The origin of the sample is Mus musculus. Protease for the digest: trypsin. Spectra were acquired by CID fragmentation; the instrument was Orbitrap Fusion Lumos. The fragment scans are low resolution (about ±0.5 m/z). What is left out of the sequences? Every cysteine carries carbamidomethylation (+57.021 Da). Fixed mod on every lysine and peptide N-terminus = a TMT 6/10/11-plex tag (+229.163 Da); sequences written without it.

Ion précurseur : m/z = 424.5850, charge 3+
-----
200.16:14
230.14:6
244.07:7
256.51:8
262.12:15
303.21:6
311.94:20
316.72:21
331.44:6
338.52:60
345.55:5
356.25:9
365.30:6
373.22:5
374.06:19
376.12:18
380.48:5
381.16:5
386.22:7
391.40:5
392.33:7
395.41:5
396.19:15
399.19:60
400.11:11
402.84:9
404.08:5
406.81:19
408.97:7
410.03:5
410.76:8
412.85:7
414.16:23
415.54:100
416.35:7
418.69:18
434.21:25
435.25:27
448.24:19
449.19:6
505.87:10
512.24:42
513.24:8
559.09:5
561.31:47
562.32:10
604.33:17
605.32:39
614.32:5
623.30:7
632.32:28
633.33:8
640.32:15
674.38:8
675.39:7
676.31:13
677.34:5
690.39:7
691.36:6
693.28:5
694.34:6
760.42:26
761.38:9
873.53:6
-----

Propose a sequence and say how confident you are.
AFLAQIHSR, 99%

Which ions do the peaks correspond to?
262.12 (y2), 399.19 (y3), 200.16 (y3^2), 512.24 (y4), 256.51 (y4^2), 640.32 (y5), 356.25 (y6^2), 412.85 (y7^2), 448.24 (b2), 561.31 (b3), 632.32 (b4), 316.72 (b4^2), 760.42 (b5), 873.53 (b6), 505.87 (b7^2), 244.07 (y2-H2O), 623.30 (y5-NH3), 694.34 (y6-NH3), 614.32 (b4-H2O), 418.69 (parent-H2O^3), 400.11 (y3 M+1), 449.19 (b2 M+1), 513.24 (y4 M+1), 562.32 (b3 M+1), 633.33 (b4 M+1), 761.38 (b5 M+1)

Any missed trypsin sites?
The peptide contains none.

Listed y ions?
y2, y3, y4, y5, y6 and y7.

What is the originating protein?
Dystrobrevin alpha (Dtna, Q9D2N4), residues 672 to 680.

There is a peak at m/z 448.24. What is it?
The ion b2 accounts for m/z 448.24: the first 2 residues (AF), charge 1+.